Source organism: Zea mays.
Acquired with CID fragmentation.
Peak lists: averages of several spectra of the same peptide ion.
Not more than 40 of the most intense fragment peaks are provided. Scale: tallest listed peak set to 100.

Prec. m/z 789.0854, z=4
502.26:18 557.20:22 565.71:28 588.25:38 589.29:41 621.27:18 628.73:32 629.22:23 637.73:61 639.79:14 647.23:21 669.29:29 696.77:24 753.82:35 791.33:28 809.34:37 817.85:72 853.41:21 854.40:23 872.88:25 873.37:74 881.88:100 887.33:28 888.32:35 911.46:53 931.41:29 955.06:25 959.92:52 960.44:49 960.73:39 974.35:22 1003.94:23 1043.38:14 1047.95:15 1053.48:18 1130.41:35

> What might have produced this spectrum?
- SWESHMESSSSGVQQDNSHEAYTSAQQR, very high

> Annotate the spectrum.
y4 502.26, y5 589.29, y7 853.41, y9 1053.48, y13^2 753.82, y14^2 817.85, y15^2 881.88, y15^3 588.25, y16^2 931.41, y16^3 621.27, y17^2 959.92, y18^3 669.29, y26^3 960.73, b7 887.33, b8 974.35, y14-NH3^2 809.34, y15-H2O^2 872.88, y15-NH3^2 873.37, b9-H2O 1043.38, b10-H2O 1130.41, b10-H2O^2 565.71, b12-H2O^2 637.73, y7 M+1 854.40

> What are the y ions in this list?
y4, y5, y7, y9, y13, y14, y15, y16, y17, y18 and y26.

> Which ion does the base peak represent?
What appears at m/z 881.88 is y15^2, namely the last 15 residues (QQDNSHEAYTSAQQR), charge 2+.

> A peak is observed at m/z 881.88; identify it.
Peak at m/z 881.88, assigned y15^2: the last 15 residues (QQDNSHEAYTSAQQR), charge 2+.